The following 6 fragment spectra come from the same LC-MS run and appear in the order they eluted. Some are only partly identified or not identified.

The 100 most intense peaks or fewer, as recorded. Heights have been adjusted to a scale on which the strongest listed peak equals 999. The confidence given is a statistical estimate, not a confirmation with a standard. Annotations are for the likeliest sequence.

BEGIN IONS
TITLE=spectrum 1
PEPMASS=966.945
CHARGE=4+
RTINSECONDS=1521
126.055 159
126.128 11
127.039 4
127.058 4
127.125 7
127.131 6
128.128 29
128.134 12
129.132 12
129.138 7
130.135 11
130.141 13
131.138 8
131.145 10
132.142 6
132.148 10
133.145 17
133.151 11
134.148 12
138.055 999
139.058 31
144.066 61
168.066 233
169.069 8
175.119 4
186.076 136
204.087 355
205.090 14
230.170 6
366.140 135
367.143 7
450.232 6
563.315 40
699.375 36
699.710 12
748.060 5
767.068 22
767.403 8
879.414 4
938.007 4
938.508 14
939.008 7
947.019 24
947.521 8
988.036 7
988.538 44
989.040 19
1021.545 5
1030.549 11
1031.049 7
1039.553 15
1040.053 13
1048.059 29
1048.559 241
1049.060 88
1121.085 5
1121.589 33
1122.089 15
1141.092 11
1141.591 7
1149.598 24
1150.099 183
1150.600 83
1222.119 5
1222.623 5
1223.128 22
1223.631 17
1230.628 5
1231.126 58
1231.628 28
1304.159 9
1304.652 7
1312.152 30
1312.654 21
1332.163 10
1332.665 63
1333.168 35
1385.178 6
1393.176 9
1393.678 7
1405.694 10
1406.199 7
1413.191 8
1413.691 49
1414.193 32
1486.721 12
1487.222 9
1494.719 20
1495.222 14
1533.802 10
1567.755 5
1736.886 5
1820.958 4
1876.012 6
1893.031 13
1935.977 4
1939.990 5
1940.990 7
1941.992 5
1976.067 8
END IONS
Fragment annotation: none made
Top hit: no confident match

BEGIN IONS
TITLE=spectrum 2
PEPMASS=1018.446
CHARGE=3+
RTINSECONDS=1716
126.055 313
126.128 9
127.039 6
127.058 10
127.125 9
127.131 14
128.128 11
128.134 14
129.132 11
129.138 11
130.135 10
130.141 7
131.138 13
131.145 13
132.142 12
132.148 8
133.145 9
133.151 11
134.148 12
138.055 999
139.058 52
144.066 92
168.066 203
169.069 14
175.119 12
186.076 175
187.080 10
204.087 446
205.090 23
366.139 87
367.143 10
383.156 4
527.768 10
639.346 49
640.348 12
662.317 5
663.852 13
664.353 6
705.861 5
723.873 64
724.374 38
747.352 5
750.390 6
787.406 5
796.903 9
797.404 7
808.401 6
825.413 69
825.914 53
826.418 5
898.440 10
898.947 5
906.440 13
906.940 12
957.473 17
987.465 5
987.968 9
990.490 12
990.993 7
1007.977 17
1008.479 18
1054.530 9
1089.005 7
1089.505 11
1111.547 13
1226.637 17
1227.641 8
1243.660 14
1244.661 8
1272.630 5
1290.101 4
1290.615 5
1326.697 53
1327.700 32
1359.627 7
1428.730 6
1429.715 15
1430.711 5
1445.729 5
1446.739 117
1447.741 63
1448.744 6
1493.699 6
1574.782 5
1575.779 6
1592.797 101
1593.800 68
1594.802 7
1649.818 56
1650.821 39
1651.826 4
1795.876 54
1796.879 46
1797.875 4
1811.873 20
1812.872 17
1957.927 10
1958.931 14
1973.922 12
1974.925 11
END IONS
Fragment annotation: y1 (175.119), y5 (639.346), HexNAc fragment oxonium (138.055), HexNAc fragment oxonium (144.066), HexNAc-2H2O oxonium (168.066), HexNAc-H2O oxonium (186.076), HexNAc oxonium (204.087), HexHexNAc oxonium (366.139), Y1++ (723.873), Y2++ (825.413), Y2+Fuc++ (898.440), Y3++ (906.440), Y0 (1243.660), Y1 (1446.739), Y1+Fuc (1592.797), Y2 (1649.818), Y2+Fuc (1795.876), Y3 (1811.873), Y4 (1973.922), tag reporter (126.128), tag reporter (127.125), tag reporter (127.131), tag reporter (128.128), tag reporter (128.134), tag reporter (129.132), tag reporter (129.138), tag reporter (130.135), tag reporter (130.141), tag reporter (131.138), tag reporter (131.145), tag reporter (132.142), tag reporter (132.148), tag reporter (133.145), tag reporter (133.151), tag reporter (134.148), HexNAc fragment oxonium 13C (139.058), HexNAc-2H2O oxonium 13C (169.069), HexNAc-H2O oxonium 13C (187.080), HexNAc oxonium 13C (205.090), HexHexNAc oxonium 13C (367.143), y5 13C (640.348), Y1++ 13C (724.374), Y2++ 13C (825.914), Y2++ 13C2 (826.418), Y2+Fuc++ 13C (898.947), Y3++ 13C (906.940), Y0 13C (1244.661), Y1 13C (1447.741), Y1 13C2 (1448.744), Y1+Fuc 13C (1593.800), Y1+Fuc 13C2 (1594.802), Y2 13C (1650.821), Y2 13C2 (1651.826), Y2+Fuc 13C (1796.879), Y2+Fuc 13C2 (1797.875), Y3 13C (1812.872), Y4 13C (1974.925)
Top hit: (+304.21)-AN(+1809.67)DTSYIR
Posterior probability: 0.90

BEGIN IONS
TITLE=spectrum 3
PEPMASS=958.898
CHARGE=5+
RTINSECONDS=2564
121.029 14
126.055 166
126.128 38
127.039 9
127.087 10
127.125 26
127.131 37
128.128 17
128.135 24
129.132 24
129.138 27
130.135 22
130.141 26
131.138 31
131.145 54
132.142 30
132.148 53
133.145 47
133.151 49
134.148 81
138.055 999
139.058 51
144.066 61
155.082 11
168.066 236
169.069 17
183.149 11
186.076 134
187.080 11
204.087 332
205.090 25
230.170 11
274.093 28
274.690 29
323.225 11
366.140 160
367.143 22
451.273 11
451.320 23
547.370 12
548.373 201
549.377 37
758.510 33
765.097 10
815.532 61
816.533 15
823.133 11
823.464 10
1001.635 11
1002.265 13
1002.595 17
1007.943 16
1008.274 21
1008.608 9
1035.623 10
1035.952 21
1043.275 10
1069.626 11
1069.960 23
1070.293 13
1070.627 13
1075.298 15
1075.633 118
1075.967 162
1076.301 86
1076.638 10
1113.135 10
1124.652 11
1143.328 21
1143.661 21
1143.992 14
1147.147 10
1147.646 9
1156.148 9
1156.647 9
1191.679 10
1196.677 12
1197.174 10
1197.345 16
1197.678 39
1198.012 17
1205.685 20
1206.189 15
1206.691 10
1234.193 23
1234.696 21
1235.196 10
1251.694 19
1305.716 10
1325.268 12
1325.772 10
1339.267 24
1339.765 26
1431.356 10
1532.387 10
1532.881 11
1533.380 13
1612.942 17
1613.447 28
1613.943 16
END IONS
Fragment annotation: none made
Top hit: unidentified

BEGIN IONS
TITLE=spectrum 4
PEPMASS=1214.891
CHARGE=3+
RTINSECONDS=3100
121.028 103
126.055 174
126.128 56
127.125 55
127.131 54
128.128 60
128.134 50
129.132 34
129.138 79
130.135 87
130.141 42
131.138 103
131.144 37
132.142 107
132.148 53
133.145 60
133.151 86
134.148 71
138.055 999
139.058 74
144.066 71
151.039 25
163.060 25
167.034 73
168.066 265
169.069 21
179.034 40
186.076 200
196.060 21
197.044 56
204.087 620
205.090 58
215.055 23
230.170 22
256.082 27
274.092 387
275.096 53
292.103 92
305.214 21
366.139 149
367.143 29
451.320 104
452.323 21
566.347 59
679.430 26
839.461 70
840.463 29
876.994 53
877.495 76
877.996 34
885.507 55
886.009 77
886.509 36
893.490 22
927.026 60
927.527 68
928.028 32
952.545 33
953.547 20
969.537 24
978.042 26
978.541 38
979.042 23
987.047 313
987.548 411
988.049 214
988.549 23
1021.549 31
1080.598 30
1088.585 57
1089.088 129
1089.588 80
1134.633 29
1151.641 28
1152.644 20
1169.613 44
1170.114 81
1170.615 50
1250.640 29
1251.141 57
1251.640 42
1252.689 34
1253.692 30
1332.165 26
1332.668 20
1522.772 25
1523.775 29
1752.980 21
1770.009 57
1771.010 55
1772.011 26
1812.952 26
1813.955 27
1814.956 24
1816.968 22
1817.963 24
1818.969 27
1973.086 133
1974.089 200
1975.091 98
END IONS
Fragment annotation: y1 (451.320), y2 (566.347), y3 (679.430), y4 (839.461), y5 (952.545), y6 (1080.598), y7 (1151.641), y8 (1252.689), HexNAc fragment oxonium (138.055), HexNAc fragment oxonium (144.066), HexNAc-2H2O oxonium (168.066), HexNAc-H2O oxonium (186.076), HexNAc oxonium (204.087), NeuAc-H2O oxonium (274.092), NeuAc oxonium (292.103), HexHexNAc oxonium (366.139), Y0++ (885.507), Y1++ (987.047), Y2++ (1088.585), Y3++ (1169.613), Y4++ (1250.640), Y0 (1770.009), Y1 (1973.086), whole tag (305.214), tag reporter (126.128), tag reporter (127.125), tag reporter (127.131), tag reporter (128.128), tag reporter (128.134), tag reporter (129.132), tag reporter (129.138), tag reporter (130.135), tag reporter (130.141), tag reporter (131.138), tag reporter (131.144), tag reporter (132.142), tag reporter (132.148), tag reporter (133.145), tag reporter (133.151), tag reporter (134.148), HexNAc fragment oxonium 13C (139.058), HexNAc-2H2O oxonium 13C (169.069), HexNAc oxonium 13C (205.090), NeuAc-H2O oxonium 13C (275.096), HexHexNAc oxonium 13C (367.143), y1 13C (452.323), y4 13C (840.463), Y0++ 13C (886.009), Y0++ 13C2 (886.509), y5 13C (953.547), Y1++ 13C (987.548), Y1++ 13C2 (988.049), Y1++ 13C3 (988.549), Y2++ 13C (1089.088), Y2++ 13C2 (1089.588), y7 13C (1152.644), Y3++ 13C (1170.114), Y3++ 13C2 (1170.615), Y4++ 13C (1251.141), Y4++ 13C2 (1251.640), y8 13C (1253.692), Y0 13C (1771.010), Y0 13C2 (1772.011), Y1 13C (1974.089), Y1 13C2 (1975.091)
Top hit: (+304.21)-N(+1872.65)VTAQIC(+57.02)IDK(+304.21)
Posterior probability: 0.90

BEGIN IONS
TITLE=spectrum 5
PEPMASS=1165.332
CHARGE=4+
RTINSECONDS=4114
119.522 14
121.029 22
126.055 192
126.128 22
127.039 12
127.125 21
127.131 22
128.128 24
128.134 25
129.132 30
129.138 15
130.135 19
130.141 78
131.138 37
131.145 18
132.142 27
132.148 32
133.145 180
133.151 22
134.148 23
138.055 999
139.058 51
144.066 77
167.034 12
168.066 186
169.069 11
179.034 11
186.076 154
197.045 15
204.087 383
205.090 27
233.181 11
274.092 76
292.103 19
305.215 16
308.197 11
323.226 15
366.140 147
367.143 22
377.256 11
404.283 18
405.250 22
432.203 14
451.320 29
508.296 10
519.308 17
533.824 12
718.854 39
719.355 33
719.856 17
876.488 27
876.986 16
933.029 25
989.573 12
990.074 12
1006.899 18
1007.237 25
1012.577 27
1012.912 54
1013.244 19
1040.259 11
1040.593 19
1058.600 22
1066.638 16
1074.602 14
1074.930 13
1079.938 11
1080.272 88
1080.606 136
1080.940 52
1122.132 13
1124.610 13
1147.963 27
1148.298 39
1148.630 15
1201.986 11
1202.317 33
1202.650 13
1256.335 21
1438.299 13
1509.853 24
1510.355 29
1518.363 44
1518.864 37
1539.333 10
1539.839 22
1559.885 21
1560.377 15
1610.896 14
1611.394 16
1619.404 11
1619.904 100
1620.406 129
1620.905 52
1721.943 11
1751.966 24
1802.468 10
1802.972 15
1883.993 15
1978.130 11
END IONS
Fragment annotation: y1 (451.320), y6 (1058.600), b1 (404.283), b2 (519.308), b4 (1066.638), b4++ (533.824), b10 (1751.966), b10++ (876.488), b11++ (933.029), b12 (1978.130), b12++ (989.573), b14++ (1122.132), b9-NH3 (1619.904), HexNAc fragment oxonium (138.055), HexNAc fragment oxonium (144.066), HexNAc-2H2O oxonium (168.066), HexNAc-H2O oxonium (186.076), HexNAc oxonium (204.087), HexHexNAc oxonium (366.140), Y0+++ (1012.577), Y1+++ (1080.272), Y2+++ (1147.963), Y3+++ (1201.986), Y0++ (1518.363), Y3++ (1802.468), whole tag (305.215), tag reporter (126.128), tag reporter (127.125), tag reporter (127.131), tag reporter (128.128), tag reporter (128.134), tag reporter (129.132), tag reporter (129.138), tag reporter (130.135), tag reporter (130.141), tag reporter (131.138), tag reporter (131.145), tag reporter (132.142), tag reporter (132.148), tag reporter (133.145), tag reporter (133.151), tag reporter (134.148), HexNAc fragment oxonium 13C (139.058), HexNAc-2H2O oxonium 13C (169.069), HexNAc oxonium 13C (205.090), HexHexNAc oxonium 13C (367.143), b10++ 13C (876.986), b12++ 13C (990.074), Y0+++ 13C (1012.912), Y0+++ 13C2 (1013.244), Y1+++ 13C (1080.606), Y1+++ 13C2 (1080.940), Y2+++ 13C (1148.298), Y2+++ 13C2 (1148.630), Y3+++ 13C (1202.317), Y3+++ 13C2 (1202.650), Y0++ 13C (1518.864), b9-NH3 13C (1620.905), Y3++ 13C (1802.972)
Top hit: (+304.21)-VDK(+304.21)DLQSLEDILHQVENK(+304.21) with an N-glycan of about 1623 Da, composition not settled
Posterior probability: 0.90

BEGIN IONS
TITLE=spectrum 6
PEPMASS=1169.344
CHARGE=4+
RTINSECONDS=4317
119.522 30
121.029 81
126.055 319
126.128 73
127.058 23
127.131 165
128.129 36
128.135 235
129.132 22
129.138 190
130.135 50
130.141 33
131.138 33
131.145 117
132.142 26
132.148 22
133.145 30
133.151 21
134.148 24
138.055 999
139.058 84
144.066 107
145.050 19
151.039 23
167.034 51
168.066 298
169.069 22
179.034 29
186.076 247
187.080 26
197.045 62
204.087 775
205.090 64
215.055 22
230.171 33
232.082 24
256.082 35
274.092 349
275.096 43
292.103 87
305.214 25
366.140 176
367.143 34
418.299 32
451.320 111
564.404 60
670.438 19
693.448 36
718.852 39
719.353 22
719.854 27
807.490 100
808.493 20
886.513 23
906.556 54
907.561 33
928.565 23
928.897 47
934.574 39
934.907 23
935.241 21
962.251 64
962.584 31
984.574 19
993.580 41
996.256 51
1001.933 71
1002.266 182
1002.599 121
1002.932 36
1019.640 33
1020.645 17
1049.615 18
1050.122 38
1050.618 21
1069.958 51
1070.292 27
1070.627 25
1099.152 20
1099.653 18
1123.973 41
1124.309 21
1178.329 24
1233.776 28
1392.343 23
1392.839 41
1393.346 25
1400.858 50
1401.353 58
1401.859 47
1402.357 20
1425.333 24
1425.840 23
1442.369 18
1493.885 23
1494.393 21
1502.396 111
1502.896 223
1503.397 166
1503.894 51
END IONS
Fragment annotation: y1 (451.320), y2 (564.404), y3 (693.448), y4 (807.490), y5 (906.556), y6 (1019.640), y8 (1233.776), b1 (418.299), HexNAc fragment oxonium (138.055), HexNAc fragment oxonium (144.066), HexNAc-2H2O oxonium (168.066), HexNAc-H2O oxonium (186.076), HexNAc oxonium (204.087), HexHexNAc oxonium (366.140), Y1+++ (1001.933), Y0++ (1400.858), Y1++ (1502.396), whole tag (305.214), tag reporter (126.128), tag reporter (127.131), tag reporter (128.129), tag reporter (128.135), tag reporter (129.132), tag reporter (129.138), tag reporter (130.135), tag reporter (130.141), tag reporter (131.138), tag reporter (131.145), tag reporter (132.142), tag reporter (132.148), tag reporter (133.145), tag reporter (133.151), tag reporter (134.148), HexNAc fragment oxonium 13C (139.058), HexNAc-2H2O oxonium 13C (169.069), HexNAc-H2O oxonium 13C (187.080), HexNAc oxonium 13C (205.090), HexHexNAc oxonium 13C (367.143), y4 13C (808.493), y5 13C (907.561), Y1+++ 13C (1002.266), Y1+++ 13C2 (1002.599), Y1+++ 13C3 (1002.932), y6 13C (1020.645), Y0++ 13C (1401.353), Y0++ 13C2 (1401.859), Y0++ 13C3 (1402.357), Y1++ 13C (1502.896), Y1++ 13C2 (1503.397), Y1++ 13C3 (1503.894)
Top hit: (+304.21)-IFLK(+304.21)EVNDTLLVNELK(+304.21) plus an N-glycan near 1874 Da; its composition is open
Posterior probability: 0.90

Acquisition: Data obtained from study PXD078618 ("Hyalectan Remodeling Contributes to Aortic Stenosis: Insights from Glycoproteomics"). Derived from Homo sapiens. Sample conditions: material: aortic valve leaflet; extract: guanidine HCl extract, glycopeptide enriched (HILIC-Z); multiplexed groups: control valve, noncalcified and calcified regions of diseased valve, pooled reference. Enzymatic digestion was performed using trypsin. The fragmentation method was HCD, and the measurements were made on Orbitrap Ascend.